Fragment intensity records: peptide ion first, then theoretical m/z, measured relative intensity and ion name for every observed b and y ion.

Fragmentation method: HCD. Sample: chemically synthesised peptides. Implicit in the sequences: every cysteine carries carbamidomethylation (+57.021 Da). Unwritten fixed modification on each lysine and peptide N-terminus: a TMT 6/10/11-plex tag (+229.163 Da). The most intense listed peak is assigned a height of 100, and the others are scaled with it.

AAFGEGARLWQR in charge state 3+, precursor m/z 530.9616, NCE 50
175.119: 83.01 [y1]
245.132: 2.00 [y3++]
301.207: 71.00 [b1]
303.178: 14.00 [y2]
372.244: 100.00 [b2]
443.754: 5.00 [y7++]
489.257: 23.00 [y3]
495.272: 12.00 [b8++]
519.313: 37.99 [b3]
576.334: 38.99 [b4]
602.341: 24.00 [y4]
705.377: 13.00 [b5]
762.398: 14.00 [b6]
833.435: 6.00 [b7]

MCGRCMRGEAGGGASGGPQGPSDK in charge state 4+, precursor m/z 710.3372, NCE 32
338.197: 40.99 [y4++]
366.708: 14.00 [y5++]
376.276: 26.00 [y1]
456.538: 1.00 [b9+++]
479.264: 22.00 [y7++]
491.303: 16.00 [y2]
507.775: 5.00 [y8++]
560.918: 3.00 [b14+++]
578.335: 27.00 [y3]
589.928: 2.00 [b15+++]
608.936: 5.00 [b16+++]
627.943: 39.99 [b17+++]
660.294: 12.00 [b18+++]
675.387: 64.99 [y4]
684.304: 3.00 [b9++]
702.980: 66.99 [b19+++]
721.987: 54.98 [b20+++]
732.409: 72.02 [y5]
754.338: 2.00 [b21+++]
783.349: 4.00 [b22+++]
805.354: 2.00 [b13++]
821.691: 5.00 [b23+++]
840.873: 5.00 [b14++]
860.468: 7.00 [y6]
884.389: 8.00 [b15++]
894.395: 3.00 [b5]
912.900: 22.00 [b16++]
941.411: 100.00 [b17++]
957.520: 2.00 [y7]
989.937: 2.00 [b18++]
1053.966: 34.01 [b19++]
1082.477: 30.00 [b20++]

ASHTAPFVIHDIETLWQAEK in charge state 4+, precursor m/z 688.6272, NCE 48
263.153: 35.01 [b3++]
301.207: 20.00 [b1]
313.677: 37.01 [b4++]
349.195: 40.99 [b5++]
376.276: 100.00 [y1]
388.239: 37.01 [b2]
397.722: 20.00 [b6++]
469.252: 3.00 [b11+++]
471.256: 56.01 [b7++]
505.318: 58.98 [y2]
520.790: 40.99 [b8++]
525.298: 34.01 [b3]
576.355: 81.98 [y3]
626.346: 34.01 [b4]
645.861: 4.00 [b10++]
653.358: 9.00 [y14+++]
697.383: 70.02 [b5]
703.375: 32.01 [b11++]
704.414: 20.00 [y4]
759.917: 3.00 [b12++]
794.436: 3.00 [b6]
824.438: 4.00 [b13++]
890.493: 4.00 [y5]
941.504: 16.00 [b7]
1040.573: 21.00 [b8]
1153.657: 15.00 [b9]

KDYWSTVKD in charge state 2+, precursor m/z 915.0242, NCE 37
491.303: 47.00 [y2]
569.818: 5.00 [b5++]
587.428: 46.00 [b1]
590.371: 18.01 [y3]
620.342: 10.00 [b6++]
691.419: 18.99 [y4]
702.455: 100.00 [b2]
778.451: 23.00 [y5]
848.505: 24.00 [b8++]
865.518: 27.00 [b3]
964.530: 14.00 [y6]
1051.598: 20.00 [b4]
1127.593: 18.99 [y7]
1138.630: 10.00 [b5]
1239.677: 13.00 [b6]
1242.620: 11.00 [y8]
1338.746: 8.00 [b7]

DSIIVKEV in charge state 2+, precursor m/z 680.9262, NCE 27
345.197: 56.01 [b1]
432.229: 21.00 [b2]
545.313: 35.01 [b3]
557.865: 58.01 [b6++]
604.387: 33.01 [y3]
622.387: 100.00 [b7++]
658.397: 41.99 [b4]
703.455: 34.01 [y4]
757.466: 22.00 [b5]
816.539: 28.00 [y5]
929.623: 11.00 [y6]
1016.655: 21.00 [y7]

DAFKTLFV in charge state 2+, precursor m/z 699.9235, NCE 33
265.155: 4.00 [y2]
345.197: 20.00 [b1]
378.239: 5.00 [y3]
416.234: 7.00 [b2]
460.784: 16.00 [b4++]
511.308: 33.01 [b5++]
563.303: 6.00 [b3]
567.850: 100.00 [b6++]
641.384: 85.01 [b7++]
836.544: 7.00 [y5]
983.613: 5.00 [y6]
1054.650: 12.00 [y7]

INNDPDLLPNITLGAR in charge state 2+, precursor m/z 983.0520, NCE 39
175.119: 24.00 [y1]
246.156: 2.00 [y2]
303.178: 7.00 [y3]
343.254: 37.01 [b1]
416.262: 8.00 [y4]
457.297: 18.01 [b2]
517.309: 7.00 [y5]
571.340: 14.00 [b3]
630.393: 6.00 [y6]
640.372: 1.00 [y12++]
686.367: 100.00 [b4]
744.436: 2.00 [y7]
783.420: 1.00 [b5]
841.489: 34.01 [y8]
898.447: 36.01 [b6]
954.573: 9.00 [y9]
1011.531: 18.01 [b7]
1067.657: 47.00 [y10]
1124.615: 23.00 [b8]
1182.684: 2.00 [y11]
1279.737: 96.00 [y12]
1335.711: 2.00 [b10]
1394.764: 2.00 [y13]
1448.795: 1.00 [b11]
1508.807: 1.00 [y14]
1622.850: 6.00 [y15]

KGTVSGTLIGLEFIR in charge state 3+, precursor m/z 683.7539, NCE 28
175.119: 42.99 [y1]
288.203: 6.00 [y2]
294.218: 7.00 [b1++]
322.728: 6.00 [b2++]
373.252: 26.00 [b3++]
422.786: 56.98 [b4++]
435.271: 30.00 [y3]
466.302: 30.00 [b5++]
494.813: 15.00 [b6++]
545.337: 43.99 [b7++]
564.314: 6.00 [y4]
601.879: 97.02 [b8++]
658.421: 100.00 [b9++]
677.398: 23.00 [y5]
686.932: 36.01 [b10++]
734.420: 56.01 [y6]
743.474: 21.00 [b11++]
807.995: 49.00 [b12++]
847.504: 26.00 [y7]
881.529: 18.01 [b13++]
938.071: 11.00 [b14++]
960.588: 9.00 [y8]
1118.657: 9.00 [y10]
1205.689: 15.00 [y11]

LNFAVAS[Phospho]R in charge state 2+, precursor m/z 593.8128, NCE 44
175.119: 30.00 [y1]
343.254: 41.99 [b1]
457.297: 81.01 [b2]
604.366: 100.00 [b3]
675.403: 97.02 [b4]
774.471: 26.00 [b5]
845.508: 3.00 [b6]

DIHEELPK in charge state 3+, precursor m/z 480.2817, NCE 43
237.168: 13.00 [y2++]
298.174: 75.98 [b3++]
345.197: 85.99 [b1]
362.695: 37.99 [b4++]
376.276: 50.98 [y1]
427.216: 15.00 [b5++]
458.281: 100.00 [b2]
473.328: 95.02 [y2]
586.413: 4.00 [y3]
595.340: 24.00 [b3]
715.455: 2.00 [y4]
724.383: 6.00 [b4]
853.425: 3.00 [b5]

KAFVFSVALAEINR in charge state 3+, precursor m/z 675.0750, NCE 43
175.119: 37.99 [y1]
289.162: 7.00 [y2]
294.218: 16.00 [b1++]
329.736: 43.99 [b2++]
402.246: 24.00 [y3]
403.270: 100.00 [b3++]
452.805: 56.98 [b4++]
526.339: 41.99 [b5++]
531.289: 9.00 [y4]
569.855: 58.01 [b6++]
587.428: 11.00 [b1]
602.326: 24.00 [y5]
619.389: 26.00 [b7++]
654.908: 37.01 [b8++]
658.465: 7.00 [b2]
711.450: 5.00 [b9++]
715.410: 18.01 [y6]
746.968: 1.00 [b10++]
786.447: 31.01 [y7]
805.534: 12.00 [b3]
885.515: 11.00 [y8]
904.602: 7.00 [b4]
972.547: 18.01 [y9]
1051.670: 4.00 [b5]
1119.616: 17.00 [y10]
1138.703: 4.00 [b6]
1218.684: 5.00 [y11]
1237.771: 1.00 [b7]
1308.808: 1.00 [b8]
1365.753: 3.00 [y12]
1436.790: 3.00 [y13]

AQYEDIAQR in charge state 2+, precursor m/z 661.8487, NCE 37
175.119: 36.01 [y1]
301.207: 20.00 [b1]
303.178: 4.00 [y2]
374.215: 7.00 [y3]
429.266: 21.00 [b2]
487.299: 74.02 [y4]
592.329: 11.00 [b3]
602.326: 12.00 [y5]
721.372: 12.00 [b4]
731.368: 5.00 [y6]
836.399: 100.00 [b5]
894.432: 11.00 [y7]
949.483: 18.99 [b6]
1020.520: 16.00 [b7]
1022.490: 10.00 [y8]
1148.578: 10.00 [b8]

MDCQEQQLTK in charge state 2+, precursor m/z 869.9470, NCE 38
361.211: 30.00 [b1]
376.276: 56.98 [y1]
476.238: 100.00 [b2]
477.323: 58.01 [y2]
590.407: 34.01 [y3]
636.268: 24.00 [b3]
718.466: 18.99 [y4]
764.327: 31.01 [b4]
846.525: 21.00 [y5]
893.369: 39.99 [b5]
975.567: 15.00 [y6]
1021.428: 33.01 [b6]
1149.487: 33.01 [b7]
1262.571: 15.00 [b8]
1363.618: 5.00 [b9]
1378.683: 8.00 [y9]